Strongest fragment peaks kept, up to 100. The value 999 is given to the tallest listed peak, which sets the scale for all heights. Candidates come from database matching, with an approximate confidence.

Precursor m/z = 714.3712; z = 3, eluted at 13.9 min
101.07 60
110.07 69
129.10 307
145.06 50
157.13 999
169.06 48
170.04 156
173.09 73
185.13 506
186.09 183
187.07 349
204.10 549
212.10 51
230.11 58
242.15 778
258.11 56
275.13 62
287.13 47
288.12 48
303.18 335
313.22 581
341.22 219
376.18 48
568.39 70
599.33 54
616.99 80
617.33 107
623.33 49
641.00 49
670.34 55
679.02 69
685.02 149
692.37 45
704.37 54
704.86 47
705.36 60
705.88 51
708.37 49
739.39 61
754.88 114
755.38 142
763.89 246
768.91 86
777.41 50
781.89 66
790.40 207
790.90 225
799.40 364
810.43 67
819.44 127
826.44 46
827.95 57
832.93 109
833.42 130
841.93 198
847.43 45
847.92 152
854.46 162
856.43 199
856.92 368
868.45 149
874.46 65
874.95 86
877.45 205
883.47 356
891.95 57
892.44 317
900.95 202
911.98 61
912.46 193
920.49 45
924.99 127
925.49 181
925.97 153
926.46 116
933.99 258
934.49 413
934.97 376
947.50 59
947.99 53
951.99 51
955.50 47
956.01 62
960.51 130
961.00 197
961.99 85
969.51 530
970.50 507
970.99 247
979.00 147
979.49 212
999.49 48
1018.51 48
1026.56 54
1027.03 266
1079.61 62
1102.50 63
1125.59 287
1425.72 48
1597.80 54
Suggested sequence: ALGVPMREPKKAEETQTANA [99%]
Formula: C90H153N27O31S
Theoretical neutral mass: 2140.0947 Da
Matched intensity: 53%
What each peak is:
m/z 101.07: immonium Q
m/z 157.13: a2
m/z 173.09: internal TA
m/z 185.13: b2
m/z 186.09: y2-H2O
m/z 187.07: y2-NH3
m/z 204.10: y2
m/z 212.10: internal TQ-H2O
m/z 230.11: internal TQ
m/z 242.15: b3
m/z 258.11: y3-NH3
m/z 275.13: y3
m/z 287.13: internal TAN
m/z 313.22: a4
m/z 341.22: b4
m/z 376.18: y4
m/z 708.37: precursor-H2O^3
m/z 739.39: internal PMREPK
m/z 768.91: b14^2
m/z 810.43: b15-H2O^2
m/z 819.44: b15^2
m/z 854.46: b8
m/z 874.46: b16-H2O^2
m/z 874.95: b16-NH3^2
m/z 883.47: b16^2
m/z 892.44: y16-NH3^2
m/z 900.95: y16^2
m/z 924.99: b17-H2O^2
m/z 925.49: b17-NH3^2
m/z 933.99: b17^2
m/z 934.49: b9-NH3
m/z 960.51: b18-H2O^2
m/z 961.00: b18-NH3^2
m/z 969.51: b18^2
m/z 979.00: y18^2
m/z 979.49: y18^2 isotope
m/z 1027.03: y19-NH3^2
m/z 1079.61: b10

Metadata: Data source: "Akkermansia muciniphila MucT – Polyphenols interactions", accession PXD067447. The material is from Akkermansia muciniphila ATCC BAA-835. Experimental condition: strain: MucT (ATCC BAA-835); material: cells; medium: basal medium; treatment: vehicle control; time: 21 h. Cleaved with trypsin. The mass spectrometer used was Orbitrap Exploris 480, with HCD as the fragmentation method.